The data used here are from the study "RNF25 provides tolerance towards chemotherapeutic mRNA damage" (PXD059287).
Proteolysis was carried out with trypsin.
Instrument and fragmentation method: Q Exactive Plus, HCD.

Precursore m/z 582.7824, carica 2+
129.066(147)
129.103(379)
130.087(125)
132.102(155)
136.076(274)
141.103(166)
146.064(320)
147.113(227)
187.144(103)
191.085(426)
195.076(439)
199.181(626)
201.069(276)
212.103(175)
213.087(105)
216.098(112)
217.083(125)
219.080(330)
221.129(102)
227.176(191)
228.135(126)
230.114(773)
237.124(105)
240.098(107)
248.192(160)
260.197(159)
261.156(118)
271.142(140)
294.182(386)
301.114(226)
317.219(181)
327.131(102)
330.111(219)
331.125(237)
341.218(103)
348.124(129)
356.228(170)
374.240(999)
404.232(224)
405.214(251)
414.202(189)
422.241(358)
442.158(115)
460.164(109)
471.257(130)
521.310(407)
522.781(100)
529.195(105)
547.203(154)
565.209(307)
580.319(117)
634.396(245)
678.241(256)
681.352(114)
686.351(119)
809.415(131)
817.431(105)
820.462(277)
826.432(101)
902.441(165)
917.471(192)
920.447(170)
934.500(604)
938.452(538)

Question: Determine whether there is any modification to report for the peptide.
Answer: Yes, it carries a diglycine remnant of ubiquitin on K8.

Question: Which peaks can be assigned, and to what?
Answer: [(132.102, "y_1"), (374.240, "y_2"), (219.080, "b_2"), (348.124, "b_3"), (678.241, "b_6"), (356.228, "y_2-H2O"), (201.069, "b_2-H2O"), (330.111, "b_3-H2O"), (191.085, "a_2")]

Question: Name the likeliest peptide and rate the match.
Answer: MSESQDIK(gg)L
Chance of being right: 99%
Probably co-isolated: TQNGEIVQFK/2 at m/z 582.31, with y_1 147.113, b_2 230.114, y_2 294.182, y_3 422.241, y_4 521.310, y_5 634.396, y_7 820.462, y_8 934.500